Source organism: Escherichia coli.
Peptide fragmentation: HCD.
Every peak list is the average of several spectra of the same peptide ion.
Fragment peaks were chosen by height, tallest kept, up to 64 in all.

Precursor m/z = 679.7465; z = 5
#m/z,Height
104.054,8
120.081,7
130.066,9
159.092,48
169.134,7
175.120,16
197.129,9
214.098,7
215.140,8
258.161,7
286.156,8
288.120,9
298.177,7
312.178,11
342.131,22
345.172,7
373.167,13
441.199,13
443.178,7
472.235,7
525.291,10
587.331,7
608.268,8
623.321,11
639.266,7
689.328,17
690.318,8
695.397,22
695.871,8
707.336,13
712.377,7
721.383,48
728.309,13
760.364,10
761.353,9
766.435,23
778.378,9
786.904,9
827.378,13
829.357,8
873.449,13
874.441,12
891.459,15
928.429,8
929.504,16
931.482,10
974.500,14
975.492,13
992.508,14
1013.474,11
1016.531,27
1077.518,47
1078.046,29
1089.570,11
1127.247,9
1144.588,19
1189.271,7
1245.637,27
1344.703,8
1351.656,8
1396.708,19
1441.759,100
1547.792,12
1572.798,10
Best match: WVSTLPAHVNINTLEM[Oxidation]MPVTQSYAGLNVHR [moderate, 80%] or W[Oxidation]VSTLPAHVNINTLEMMPVTQSYAGLNVHR [very weak, 10%] or WVSTLPAH[Oxidation]VNINTLEMMPVTQSYAGLNVHR [very weak, 5%]
Protein match: NADP-dependent 3-hydroxy acid dehydrogenase YdfG (ydfG, P39831)
Marked peaks (first sequence):
| m/z | ion |
|---|---|
| 175.120 | y1 |
| 312.178 | y2 |
| 525.291 | y4 |
| 695.397 | y6 |
| 766.435 | y7 |
| 929.504 | y8 |
| 1016.531 | y9 |
| 1144.588 | y10 |
| 1245.637 | y11 |
| 623.321 | y11^2 |
| 1344.703 | y12 |
| 1441.759 | y13 |
| 721.383 | y13^2 |
| 1572.798 | y14 |
| 786.904 | y14^2 |
| 974.500 | y26^3 |
| 286.156 | b2 |
| 712.377 | y13-H2O^2 |
| 258.161 | a2 |
| 169.134 | internal PV-CO |
| 197.129 | internal PV |
| 215.140 | internal TL |
| 298.177 | internal PVT |
| 104.054 | Imm-M |
| 159.092 | Imm-W |